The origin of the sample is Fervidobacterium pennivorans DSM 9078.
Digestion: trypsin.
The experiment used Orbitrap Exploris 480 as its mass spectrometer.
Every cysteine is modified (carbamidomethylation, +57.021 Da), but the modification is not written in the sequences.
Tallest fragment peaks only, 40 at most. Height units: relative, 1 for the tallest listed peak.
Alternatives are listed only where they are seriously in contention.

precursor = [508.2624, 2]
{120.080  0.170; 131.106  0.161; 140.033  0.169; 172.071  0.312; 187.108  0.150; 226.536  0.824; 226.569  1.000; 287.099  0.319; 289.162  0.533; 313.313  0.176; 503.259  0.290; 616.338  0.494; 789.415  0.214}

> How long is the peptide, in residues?
9 residues.

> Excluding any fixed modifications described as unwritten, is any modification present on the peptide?
No.

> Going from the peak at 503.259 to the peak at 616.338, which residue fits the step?
Gap of 113.079 observed, consistent with residue mass 113.084 for leucine or isoleucine (L/I).

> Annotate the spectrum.
172.071: b2; 287.099: b3; 289.162: y2; 503.259: y4; 616.338: y5

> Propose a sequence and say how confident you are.
NGDILVDNR 0.99

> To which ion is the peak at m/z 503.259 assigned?
The signal at m/z 503.259 is annotated y4: the last 4 residues (VDNR), charge 1+.